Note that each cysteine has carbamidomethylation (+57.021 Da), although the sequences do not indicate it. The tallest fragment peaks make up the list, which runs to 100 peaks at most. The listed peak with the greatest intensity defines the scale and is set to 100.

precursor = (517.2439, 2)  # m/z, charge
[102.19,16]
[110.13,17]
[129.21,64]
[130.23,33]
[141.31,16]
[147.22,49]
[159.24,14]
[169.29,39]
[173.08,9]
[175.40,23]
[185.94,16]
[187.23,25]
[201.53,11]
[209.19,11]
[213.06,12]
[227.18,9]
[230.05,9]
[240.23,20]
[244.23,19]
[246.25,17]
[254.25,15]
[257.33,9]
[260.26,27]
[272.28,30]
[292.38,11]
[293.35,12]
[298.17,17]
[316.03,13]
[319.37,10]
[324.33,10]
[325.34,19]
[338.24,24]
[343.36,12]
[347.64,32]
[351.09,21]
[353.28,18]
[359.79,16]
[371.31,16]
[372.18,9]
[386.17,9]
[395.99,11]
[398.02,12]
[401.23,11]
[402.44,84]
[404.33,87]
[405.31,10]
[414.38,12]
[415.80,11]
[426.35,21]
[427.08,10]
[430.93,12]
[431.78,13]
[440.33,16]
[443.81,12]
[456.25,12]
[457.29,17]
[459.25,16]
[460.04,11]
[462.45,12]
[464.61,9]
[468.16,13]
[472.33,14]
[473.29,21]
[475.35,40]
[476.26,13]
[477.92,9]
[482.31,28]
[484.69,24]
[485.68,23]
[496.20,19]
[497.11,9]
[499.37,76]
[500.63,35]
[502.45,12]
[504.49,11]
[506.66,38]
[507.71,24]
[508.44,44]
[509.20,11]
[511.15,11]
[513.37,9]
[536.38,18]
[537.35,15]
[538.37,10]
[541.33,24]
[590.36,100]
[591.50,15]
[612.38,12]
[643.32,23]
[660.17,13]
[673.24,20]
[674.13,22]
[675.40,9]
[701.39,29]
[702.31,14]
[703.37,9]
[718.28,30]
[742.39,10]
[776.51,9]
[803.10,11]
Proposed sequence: EGEQDAGSLK - 99%
Chemical formula: C41H68N12O19 | Share of listed intensity explained: 25% | Bonds covered: 6 of 9 | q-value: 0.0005 | Species: Mus musculus | Order not fixed by the main ion series: E1-G2, E3-Q4, G7-S8
What each peak is:
590.36: y6
404.33: y4
129.21: y1-H2O
147.22: y1
508.44: precursor-H2O++
475.35: y5
260.26: y2
187.23: b2
298.17: b3-H2O
102.19: a1
591.50: y6 isotope
159.24: a2
476.26: y5 isotope
405.31: y4 isotope

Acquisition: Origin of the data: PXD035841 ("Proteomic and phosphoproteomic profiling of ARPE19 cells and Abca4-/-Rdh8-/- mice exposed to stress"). The study's record names Homo sapiens and Mus musculus. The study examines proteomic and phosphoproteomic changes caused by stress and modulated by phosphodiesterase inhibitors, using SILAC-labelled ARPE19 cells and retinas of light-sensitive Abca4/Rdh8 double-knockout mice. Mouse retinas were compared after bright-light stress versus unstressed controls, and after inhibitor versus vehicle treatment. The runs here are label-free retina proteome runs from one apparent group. Experimental condition: genotype: Abca4-/-Rdh8-/- double knockout; material: retina. Proteolysis was carried out with trypsin. Fragmentation was carried out by HCD, with Orbitrap Fusion Lumos as the instrument. Fragment masses are of low resolution, good to about 0.5 m/z.